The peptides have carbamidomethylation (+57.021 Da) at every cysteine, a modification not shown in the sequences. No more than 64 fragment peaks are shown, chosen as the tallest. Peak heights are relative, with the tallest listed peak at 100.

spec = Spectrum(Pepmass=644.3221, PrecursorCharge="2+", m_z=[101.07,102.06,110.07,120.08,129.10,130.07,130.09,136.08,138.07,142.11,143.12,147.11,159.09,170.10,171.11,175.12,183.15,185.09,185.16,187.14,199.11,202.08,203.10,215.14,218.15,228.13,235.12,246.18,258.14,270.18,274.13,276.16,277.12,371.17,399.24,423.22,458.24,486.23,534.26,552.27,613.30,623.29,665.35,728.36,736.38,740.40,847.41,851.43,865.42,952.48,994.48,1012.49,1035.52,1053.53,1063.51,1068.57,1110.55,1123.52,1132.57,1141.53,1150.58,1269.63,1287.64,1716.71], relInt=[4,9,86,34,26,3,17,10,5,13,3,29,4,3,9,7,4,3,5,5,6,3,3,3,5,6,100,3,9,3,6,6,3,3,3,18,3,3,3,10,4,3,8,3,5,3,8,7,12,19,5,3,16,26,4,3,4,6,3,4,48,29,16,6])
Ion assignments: y1 147.11, y2 276.16, y3 423.22, y4 552.27, y5 665.35, y6 851.43, y7 952.48, y8 1053.53, y9 1150.58, b2 235.12, b5 623.29, b6 736.38, b7 865.42, b8 1012.49, b9 1141.53, y1-18 129.10, y1-17 130.09, y2-18 258.14, y4-18 534.26, y8-18 1035.52, y9-18 1132.57, b7-18 847.41, b8-18 994.48, b9-18 1123.52, precursor 1287.64, internal PT-28 171.11, internal TT-18 185.09, internal PT 199.11, internal TT 203.10, internal EF 277.12, internal PTTW 486.23, internal PTTWIE 728.36, imm. E 102.06, imm. H 110.07, imm. F 120.08, imm. W 159.09
Plausible peptides:
1. HPTTWIEFEK (prob. 0.99)
Mods: none | Formula: C61H86N14O17 | Matched intensity: 79% | Bonds covered: 9 of 9 | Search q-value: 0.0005

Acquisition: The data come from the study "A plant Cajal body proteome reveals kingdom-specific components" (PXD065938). The sample was taken from Nicotiana benthamiana. Experimental condition: material: leaf; extract: streptavidin-enriched biotinylated proteins; treatment: biotin labelling; method: Q Exactive HF, top7; pooled peak list. Protease for the digest: trypsin. Charge deconvolution was applied to those fragments whose charge was readable.